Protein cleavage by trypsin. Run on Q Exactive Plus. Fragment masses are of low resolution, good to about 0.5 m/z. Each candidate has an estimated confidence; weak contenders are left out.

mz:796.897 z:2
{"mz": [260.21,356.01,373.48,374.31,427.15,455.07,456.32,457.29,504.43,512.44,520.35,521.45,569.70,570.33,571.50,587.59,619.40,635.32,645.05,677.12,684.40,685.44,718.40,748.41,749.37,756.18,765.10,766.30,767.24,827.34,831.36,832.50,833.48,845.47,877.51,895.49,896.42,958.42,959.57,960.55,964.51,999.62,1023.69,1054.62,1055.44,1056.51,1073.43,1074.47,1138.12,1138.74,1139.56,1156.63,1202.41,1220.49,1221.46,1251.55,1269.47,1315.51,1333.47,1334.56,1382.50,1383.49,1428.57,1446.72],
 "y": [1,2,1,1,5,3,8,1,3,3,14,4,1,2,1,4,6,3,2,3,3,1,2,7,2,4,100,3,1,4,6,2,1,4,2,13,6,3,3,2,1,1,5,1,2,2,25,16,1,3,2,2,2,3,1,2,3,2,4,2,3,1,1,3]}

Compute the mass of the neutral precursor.
1591.779 Da, which is the difference m/z − 1.00728 multiplied by 2.

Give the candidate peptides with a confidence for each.
  [Gln->pyro-Glu]-QEDVDKFLDM[Oxidation]IIK - 0.99

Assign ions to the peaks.
260.21: y2; 520.35: y4; 635.32: y5; 748.41: y6; 895.49: y7; 1023.69: y8; 512.44: y8²⁺; 1138.74: y9; 619.40: y10²⁺; 455.07: b4; 845.47: b7; 958.42: b8; 1073.43: b9; 1220.49: b10; 1333.47: b11; 1446.72: b12; 827.34: b7-H2O; 1202.41: b10-H2O; 427.15: a4; 521.45: y4+i; 749.37: y6+i; 896.42: y7+i; 1074.47: b9+i; 1139.56: y9+i; 1221.46: b10+i; 1334.56: b11+i

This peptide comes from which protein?
Cell cycle protein GpsB (gpsB, P0CI74), residues 27 to 39.

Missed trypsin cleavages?
Yes, 1: after K6.